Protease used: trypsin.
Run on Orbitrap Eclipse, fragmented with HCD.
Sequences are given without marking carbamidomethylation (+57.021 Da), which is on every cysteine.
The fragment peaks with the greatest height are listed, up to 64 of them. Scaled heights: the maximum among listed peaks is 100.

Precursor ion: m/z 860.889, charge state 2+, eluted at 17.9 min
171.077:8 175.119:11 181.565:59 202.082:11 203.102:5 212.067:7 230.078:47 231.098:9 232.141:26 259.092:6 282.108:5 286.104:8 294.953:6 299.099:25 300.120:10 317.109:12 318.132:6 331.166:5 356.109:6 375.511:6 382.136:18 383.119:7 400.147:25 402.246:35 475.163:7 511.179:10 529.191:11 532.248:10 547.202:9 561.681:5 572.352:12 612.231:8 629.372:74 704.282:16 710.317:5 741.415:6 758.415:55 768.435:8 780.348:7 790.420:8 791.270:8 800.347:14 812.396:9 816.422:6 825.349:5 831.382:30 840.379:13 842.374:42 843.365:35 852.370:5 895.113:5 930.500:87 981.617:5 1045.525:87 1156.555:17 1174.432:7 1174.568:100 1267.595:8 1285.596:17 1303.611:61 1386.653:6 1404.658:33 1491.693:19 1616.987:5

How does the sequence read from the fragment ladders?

At charge 2+, a precursor m/z of 860.889 gives a neutral mass of 1719.763 Da.

y ions read from the C-terminal end; the starting point is water plus a proton (19.018):
y1 175.119: +156.101 = R
y2 232.141: +57.022 = G
y 402.246: +170.105 = a gap that may be A + V, or G + L/I (this step gives no order)
y 572.352: +170.106 = a gap that may be A + V, or G + L/I (this step gives no order)
y 629.372: +57.020 = G
y 758.415: +129.043 = E
y 930.500: +172.085 = a gap that may be A + T (this step gives no order)
y 1045.525: +115.025 = D
y 1174.568: +129.043 = E
y 1303.611: +129.043 = E
y 1404.658: +101.047 = T
y 1491.693: +87.035 = S
Step from the final y ion to the whole peptide (MH+): 229.08 = a gap that may be D + N (this step gives no order)

b ions: N-terminus first, starting mass one proton (1.007):
b2 230.078: +229.071 = a gap that may be D + N (this step gives no order)
b3 317.109: +87.031 = S
b5 547.202: +230.093 = a gap that may be E + T, or M + V (this step gives no order)
b7 791.270: +244.068 = a gap that may be D + E (this step gives no order)

What the steps support is <229.071>STEED<172.085>EG<170.106><170.105>GR; they leave the rest open.

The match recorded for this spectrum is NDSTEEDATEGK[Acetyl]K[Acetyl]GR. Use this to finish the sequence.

The gap of 229.071 is ND, calculated 229.070.
The gap of 172.085 is AT, calculated 172.085.
The gap of 170.106 is K[Acetyl], calculated 170.106.
The gap of 170.105 is K[Acetyl], calculated 170.106.
The peptide's calculated mass is 1719.755 Da.

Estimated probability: 90%
Matched peaks: 175.119 -> y1, 202.082 -> a2, 203.102 -> TE-CO internal, 212.067 -> b2-H2O, 230.078 -> b2, 231.098 -> TE internal, 232.141 -> y2, 259.092 -> EE internal, 299.099 -> b3-H2O, 300.120 -> STE-H2O internal, 317.109 -> b3, 318.132 -> STE internal, 400.147 -> b4-H2O, 402.246 -> y3, 529.191 -> b5-H2O, 547.202 -> b5, 572.352 -> y4, 629.372 -> y5, 758.415 -> y6, 791.270 -> b7, 852.370 -> p-NH3 2+, 930.500 -> y8, 1045.525 -> y9, 1156.555 -> y10-H2O, 1174.568 -> y10, 1285.596 -> y11-H2O, 1303.611 -> y11, 1386.653 -> y12-H2O, 1404.658 -> y12, 1491.693 -> y13